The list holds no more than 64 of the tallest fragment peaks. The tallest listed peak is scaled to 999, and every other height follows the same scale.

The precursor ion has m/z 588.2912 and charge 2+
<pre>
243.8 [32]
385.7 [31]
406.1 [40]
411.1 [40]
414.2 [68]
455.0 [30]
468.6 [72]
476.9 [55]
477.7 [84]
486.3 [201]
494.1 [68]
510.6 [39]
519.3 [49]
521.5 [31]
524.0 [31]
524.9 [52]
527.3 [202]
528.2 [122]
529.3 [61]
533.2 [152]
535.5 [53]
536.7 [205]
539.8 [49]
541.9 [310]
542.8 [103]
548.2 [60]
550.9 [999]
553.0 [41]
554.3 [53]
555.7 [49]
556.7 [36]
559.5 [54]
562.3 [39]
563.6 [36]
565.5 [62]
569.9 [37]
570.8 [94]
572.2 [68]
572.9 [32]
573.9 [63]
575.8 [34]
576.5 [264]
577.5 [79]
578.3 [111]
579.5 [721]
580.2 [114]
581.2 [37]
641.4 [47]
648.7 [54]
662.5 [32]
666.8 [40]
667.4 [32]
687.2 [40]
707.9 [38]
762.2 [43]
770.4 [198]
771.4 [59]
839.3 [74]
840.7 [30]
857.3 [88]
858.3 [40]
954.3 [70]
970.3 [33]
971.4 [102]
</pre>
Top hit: RKEIGGESNEG
Reliability: very strong
Close rivals: -
Modifications: none
Formula: C46H78N16O20
Calculated mass: 1174.5578 Da
Mass error: +8.5 ppm
Explained intensity: 53%
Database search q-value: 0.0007
Assigned peaks: 550.9 (b10++), 579.5 (precursor-H2O++), 541.9 (b10-H2O++), 527.3 (b4), 486.3 (b9++), 770.4 (b7), 580.2 (precursor-NH3++), 971.4 (b9), 857.3 (b8), 839.3 (b8-H2O), 954.3 (b9-NH3), 414.2 (b3), 771.4 (b7 13C), 641.4 (b6), 858.3 (b8 13C), 406.1 (y4)

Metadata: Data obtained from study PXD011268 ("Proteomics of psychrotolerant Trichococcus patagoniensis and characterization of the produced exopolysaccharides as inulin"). The biological source of the sample is Trichococcus patagoniensis. Recorded for this sample: strain: DSM 18806T; material: cells; treatment: growth at 0 °C; extract: French press lysate, in-gel tryptic digest; fraction: gel slice d. The digesting enzyme was trypsin. How were the spectra acquired? On LTQ Orbitrap, using CID. Fragment masses are of low resolution, good to about 0.5 m/z.